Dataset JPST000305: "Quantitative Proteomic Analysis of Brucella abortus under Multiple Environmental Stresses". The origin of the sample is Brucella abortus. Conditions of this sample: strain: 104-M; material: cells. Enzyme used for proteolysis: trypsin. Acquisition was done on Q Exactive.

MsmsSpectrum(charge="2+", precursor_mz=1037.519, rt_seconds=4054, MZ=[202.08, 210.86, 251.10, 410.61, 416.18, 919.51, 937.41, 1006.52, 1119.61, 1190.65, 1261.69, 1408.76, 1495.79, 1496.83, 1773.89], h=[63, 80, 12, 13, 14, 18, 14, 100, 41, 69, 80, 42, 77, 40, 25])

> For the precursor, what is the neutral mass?
With 1.00728 as the proton mass, (m/z − 1.00728) × 2 = 2073.023 Da.

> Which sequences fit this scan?
#1 SNVDYSFAAISNRPTTLAF	0.99

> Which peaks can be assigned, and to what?
1006.52 y9
1261.69 y12
1495.79 y14
1190.65 y11
202.08 b2
1408.76 y13
1119.61 y10
1773.89 y16
919.51 y8
937.41 b9-H2O
416.18 b4
251.10 int. YS

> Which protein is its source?
CscK, fructokinase (cscK, Q57FQ6), residues 68 to 86.